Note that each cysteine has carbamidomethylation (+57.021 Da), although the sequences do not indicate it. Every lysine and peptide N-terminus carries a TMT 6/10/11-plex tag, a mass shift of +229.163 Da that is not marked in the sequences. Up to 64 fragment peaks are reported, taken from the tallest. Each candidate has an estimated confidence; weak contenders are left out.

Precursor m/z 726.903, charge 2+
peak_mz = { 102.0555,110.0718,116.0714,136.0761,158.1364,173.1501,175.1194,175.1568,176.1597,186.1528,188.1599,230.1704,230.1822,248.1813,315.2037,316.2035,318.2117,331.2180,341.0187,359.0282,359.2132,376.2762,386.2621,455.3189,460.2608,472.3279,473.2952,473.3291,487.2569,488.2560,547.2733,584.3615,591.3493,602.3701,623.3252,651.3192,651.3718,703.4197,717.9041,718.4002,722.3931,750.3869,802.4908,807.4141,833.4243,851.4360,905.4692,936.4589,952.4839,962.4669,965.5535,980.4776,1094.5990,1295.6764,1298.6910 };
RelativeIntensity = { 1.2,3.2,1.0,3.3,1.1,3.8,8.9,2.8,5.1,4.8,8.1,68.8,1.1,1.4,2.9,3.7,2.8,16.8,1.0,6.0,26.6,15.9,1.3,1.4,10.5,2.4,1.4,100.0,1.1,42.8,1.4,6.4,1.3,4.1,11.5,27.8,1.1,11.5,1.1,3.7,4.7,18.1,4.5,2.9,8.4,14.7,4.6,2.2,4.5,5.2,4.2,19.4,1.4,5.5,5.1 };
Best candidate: EEYVTEPK (prob. 99%)
PTMs: only the fixed ones | Formula: C60[13C]8H107N11[15N]2O21 | Theoretical neutral mass: 1451.7914 Da | Bond coverage: 7 of 7 | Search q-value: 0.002 | From protein: Titin (Ttn, A2ASS6) | Protein positions: 10657-10664 | Measured neutral mass: 1451.791 Da
Ions assigned: 102.0555 Imm-E | 136.0761 Imm-Y | 230.1704 tag ion | 331.2180 a1 | 359.2132 b1 | 376.2762 y1 | 455.3189 y2-H2O | 460.2608 a2 | 473.3291 y2 | 488.2560 b2 | 584.3615 y3-H2O | 602.3701 y3 | 623.3252 a3 | 651.3192 b3 | 703.4197 y4 | 717.9041 prec-H2O 2+ | 722.3931 a4 | 750.3869 b4 | 802.4908 y5 | 833.4243 b5-H2O | 851.4360 b5 | 952.4839 a6 | 962.4669 b6-H2O | 965.5535 y6 | 980.4776 b6 | 1094.5990 y7

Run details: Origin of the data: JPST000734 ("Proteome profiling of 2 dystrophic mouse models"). The biological material was derived from Mus musculus. Protease: trypsin. The measurements used Q Exactive as the mass spectrometer and HCD for fragmentation.